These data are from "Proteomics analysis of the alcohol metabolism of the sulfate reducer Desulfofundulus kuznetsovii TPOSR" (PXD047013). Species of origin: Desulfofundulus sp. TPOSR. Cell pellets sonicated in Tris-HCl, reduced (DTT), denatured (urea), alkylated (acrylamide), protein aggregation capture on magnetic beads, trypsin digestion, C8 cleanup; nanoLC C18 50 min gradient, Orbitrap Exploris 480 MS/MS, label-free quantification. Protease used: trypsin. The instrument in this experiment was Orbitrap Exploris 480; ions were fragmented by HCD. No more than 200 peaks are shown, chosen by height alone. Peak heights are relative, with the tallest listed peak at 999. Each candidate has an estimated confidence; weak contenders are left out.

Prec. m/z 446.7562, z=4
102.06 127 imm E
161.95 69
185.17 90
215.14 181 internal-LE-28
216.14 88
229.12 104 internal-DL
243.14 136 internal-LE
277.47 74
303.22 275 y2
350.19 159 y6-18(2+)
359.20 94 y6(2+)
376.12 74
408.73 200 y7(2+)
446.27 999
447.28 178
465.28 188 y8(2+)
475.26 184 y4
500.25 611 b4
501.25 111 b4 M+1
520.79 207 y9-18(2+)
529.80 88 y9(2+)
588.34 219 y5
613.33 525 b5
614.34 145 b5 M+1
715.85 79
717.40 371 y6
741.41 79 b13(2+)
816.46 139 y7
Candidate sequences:
#1 LRDDLLELVELGDKR (99%)
Mods: none
Chemical formula: C77H134N22O26
Calculated monoisotopic mass: 1782.9840 Da
Mass error: +6.6 ppm
Matched intensity: 71%
Bond coverage: 9 of 14
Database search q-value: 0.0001
Protein: ABC-2 type transport system ATP-binding protein (SAMN02745219_00204, A0A1M6AMH7)
Order not shown by the fragments: L1-D4, G12-D13, K14-R15